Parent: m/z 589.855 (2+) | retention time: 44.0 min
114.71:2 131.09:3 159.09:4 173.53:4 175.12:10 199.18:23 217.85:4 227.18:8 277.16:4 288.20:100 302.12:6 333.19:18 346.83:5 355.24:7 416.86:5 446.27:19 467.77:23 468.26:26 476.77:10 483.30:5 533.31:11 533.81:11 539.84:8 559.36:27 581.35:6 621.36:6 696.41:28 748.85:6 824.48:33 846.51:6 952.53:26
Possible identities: {"LLQQHLISAR": "99%"}
Modifications: none
Molecular formula: C52H91N17O14
Theoretical neutral mass: 1177.6931 Da
Share of listed intensity explained: 65%
Bonds covered: 8 of 9
Peaks accounted for:
* 824.48 = y7
* 696.41 = y6
* 559.36 = y5
* 952.53 = y8
* 468.26 = y8-NH3(2+)
* 467.77 = y8-H2O(2+)
* 199.18 = a2
* 446.27 = y4
* 333.19 = y3
* 533.81 = y9(2+) M+1
* 533.31 = y9(2+)
* 476.77 = y8(2+)
* 175.12 = y1
* 227.18 = b2
* 355.24 = b3
* 846.51 = b7
* 581.35 = precursor-NH3(2+)
* 483.30 = b4

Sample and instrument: Derived from Homo sapiens. Fragmentation technique: HCD.